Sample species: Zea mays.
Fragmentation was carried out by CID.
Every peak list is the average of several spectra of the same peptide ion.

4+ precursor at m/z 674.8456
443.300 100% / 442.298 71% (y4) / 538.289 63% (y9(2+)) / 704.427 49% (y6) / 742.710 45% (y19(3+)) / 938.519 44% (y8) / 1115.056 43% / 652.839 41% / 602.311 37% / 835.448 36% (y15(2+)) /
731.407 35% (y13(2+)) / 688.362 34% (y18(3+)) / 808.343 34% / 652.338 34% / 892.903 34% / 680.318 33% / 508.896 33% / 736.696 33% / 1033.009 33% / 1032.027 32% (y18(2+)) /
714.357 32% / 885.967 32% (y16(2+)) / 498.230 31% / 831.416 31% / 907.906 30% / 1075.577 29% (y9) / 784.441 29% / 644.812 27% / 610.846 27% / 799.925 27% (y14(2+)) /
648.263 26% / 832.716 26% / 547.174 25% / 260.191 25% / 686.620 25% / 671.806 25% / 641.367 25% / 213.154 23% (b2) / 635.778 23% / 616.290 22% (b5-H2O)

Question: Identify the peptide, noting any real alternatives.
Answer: VLEEYEYTAHSSLVHSFYVPVVK
Conf.: 99%

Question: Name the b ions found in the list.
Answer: b2.

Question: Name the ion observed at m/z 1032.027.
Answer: m/z 1032.027 is y18(2+): the last 18 residues (EYTAHSSLVHSFYVPVVK), charge 2+.

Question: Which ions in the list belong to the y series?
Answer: y4, y6, y8, y9, y13, y14, y15, y16, y18 and y19.